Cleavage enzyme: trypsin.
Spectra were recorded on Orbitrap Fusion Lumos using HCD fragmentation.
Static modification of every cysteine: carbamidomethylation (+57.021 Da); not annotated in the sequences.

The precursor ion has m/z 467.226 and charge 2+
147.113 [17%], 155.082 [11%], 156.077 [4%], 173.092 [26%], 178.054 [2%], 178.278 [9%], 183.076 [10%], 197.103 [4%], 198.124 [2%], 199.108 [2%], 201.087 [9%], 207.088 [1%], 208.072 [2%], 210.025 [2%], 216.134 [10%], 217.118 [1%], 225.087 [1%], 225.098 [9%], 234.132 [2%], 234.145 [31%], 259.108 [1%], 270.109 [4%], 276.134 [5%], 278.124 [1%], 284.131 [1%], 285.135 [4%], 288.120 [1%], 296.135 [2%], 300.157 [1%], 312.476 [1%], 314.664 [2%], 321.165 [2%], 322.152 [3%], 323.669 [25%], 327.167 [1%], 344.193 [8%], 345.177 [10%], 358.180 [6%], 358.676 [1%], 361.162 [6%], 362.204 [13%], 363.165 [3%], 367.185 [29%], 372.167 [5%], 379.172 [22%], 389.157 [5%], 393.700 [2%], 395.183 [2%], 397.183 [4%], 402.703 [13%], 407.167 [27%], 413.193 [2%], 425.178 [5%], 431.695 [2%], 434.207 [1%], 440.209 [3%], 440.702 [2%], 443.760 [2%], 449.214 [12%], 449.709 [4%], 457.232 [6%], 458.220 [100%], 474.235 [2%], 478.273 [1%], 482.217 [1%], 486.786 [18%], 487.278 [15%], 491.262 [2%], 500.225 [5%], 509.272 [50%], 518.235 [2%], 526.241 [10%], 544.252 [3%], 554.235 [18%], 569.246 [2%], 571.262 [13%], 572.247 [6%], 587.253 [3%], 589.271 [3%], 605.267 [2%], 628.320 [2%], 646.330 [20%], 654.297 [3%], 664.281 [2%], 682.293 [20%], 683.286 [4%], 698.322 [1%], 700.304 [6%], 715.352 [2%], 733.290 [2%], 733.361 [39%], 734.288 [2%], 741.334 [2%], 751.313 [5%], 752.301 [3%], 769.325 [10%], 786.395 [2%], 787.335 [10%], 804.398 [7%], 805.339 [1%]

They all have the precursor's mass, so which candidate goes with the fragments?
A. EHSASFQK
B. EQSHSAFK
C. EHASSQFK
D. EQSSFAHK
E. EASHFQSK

Answer: E
Series b and y, matched ions: 6 for A, 4 for B, 6 for C, 4 for D and 16 for E.

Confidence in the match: 0.99
Fragment annotation: [(147.113, "y1"), (173.092, "a2"), (183.076, "b2-H2O"), (197.103, "int SH-CO"), (201.087, "b2"), (207.088, "int SH-H2O"), (216.134, "y2-H2O"), (217.118, "y2-NH3"), (225.098, "int SH"), (234.145, "y2"), (270.109, "b3-H2O"), (276.134, "int FQ"), (278.124, "int ASH-H2O"), (285.135, "int HF"), (288.120, "b3"), (296.135, "int ASH"), (314.664, "y5-H2O++"), (323.669, "y5++"), (344.193, "y3-H2O"), (345.177, "y3-NH3"), (358.180, "y6-H2O++"), (362.204, "y3"), (363.165, "int FQS"), (367.185, "y6++"), (372.167, "int SHF"), (393.700, "y7-H2O++"), (397.183, "a4"), (402.703, "y7++"), (407.167, "b4-H2O"), (413.193, "int HFQ"), (425.178, "b4"), (458.220, "parent-H2O++"), (491.262, "y4-H2O"), (500.225, "int SHFQ"), (509.272, "y4"), (544.252, "a5"), (554.235, "b5-H2O"), (572.247, "b5"), (628.320, "y5-H2O"), (646.330, "y5"), (682.293, "b6-H2O"), (700.304, "b6"), (715.352, "y6-H2O"), (733.361, "y6"), (769.325, "b7-H2O"), (786.395, "y7-H2O"), (787.335, "b7"), (804.398, "y7")]